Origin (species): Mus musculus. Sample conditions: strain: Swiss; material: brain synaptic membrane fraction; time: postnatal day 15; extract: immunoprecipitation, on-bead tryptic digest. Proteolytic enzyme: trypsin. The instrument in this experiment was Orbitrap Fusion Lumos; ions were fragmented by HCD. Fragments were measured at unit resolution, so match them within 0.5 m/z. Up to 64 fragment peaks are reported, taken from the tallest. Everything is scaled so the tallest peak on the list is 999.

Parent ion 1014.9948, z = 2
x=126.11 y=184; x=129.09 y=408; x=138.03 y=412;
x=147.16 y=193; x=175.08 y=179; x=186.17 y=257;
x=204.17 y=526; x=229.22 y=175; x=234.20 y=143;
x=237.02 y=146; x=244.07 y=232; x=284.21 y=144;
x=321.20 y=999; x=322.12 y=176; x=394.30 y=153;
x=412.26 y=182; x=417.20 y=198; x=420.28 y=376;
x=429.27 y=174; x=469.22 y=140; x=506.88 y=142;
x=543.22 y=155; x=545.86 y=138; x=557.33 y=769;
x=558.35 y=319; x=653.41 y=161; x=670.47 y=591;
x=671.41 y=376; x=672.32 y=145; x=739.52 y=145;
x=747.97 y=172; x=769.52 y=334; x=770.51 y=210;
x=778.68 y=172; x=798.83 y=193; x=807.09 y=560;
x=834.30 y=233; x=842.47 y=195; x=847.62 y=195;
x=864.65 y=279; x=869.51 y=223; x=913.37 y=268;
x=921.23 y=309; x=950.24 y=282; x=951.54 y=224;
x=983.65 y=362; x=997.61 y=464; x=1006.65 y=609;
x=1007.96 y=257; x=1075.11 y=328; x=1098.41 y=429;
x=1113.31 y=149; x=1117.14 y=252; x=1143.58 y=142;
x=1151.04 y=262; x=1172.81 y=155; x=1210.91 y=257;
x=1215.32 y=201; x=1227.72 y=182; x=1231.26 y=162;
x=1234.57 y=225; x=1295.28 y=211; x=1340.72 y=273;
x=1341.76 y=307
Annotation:
y1 147.16
y2 234.20
y3 321.20
y4 420.28
y5 557.33
y6 670.47
y7 769.52
y9 983.65
y10 1098.41
y12 1340.72
y14^2+ 778.68
y15^2+ 807.09
y16^2+ 864.65
y17^2+ 921.23
b4 417.20
y1-18 129.09
y6-17 653.41
b3-18 284.21
b6-18 543.22
b9-18 913.37
b11-18 1143.58
y5 13C 558.35
y7 13C 770.51
Rank 1: TSLDGSQNQDDVVLHVSSK
ID confidence: near certain, 99%
PTMs: none
Formula: C83H137N25O34
Error: -0.5 ppm
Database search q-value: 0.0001
Precursor neutral mass: 2027.975 Da
Order not fixed by the main ion series: T1-S2, S6-Q7, N8-Q9, D11-V12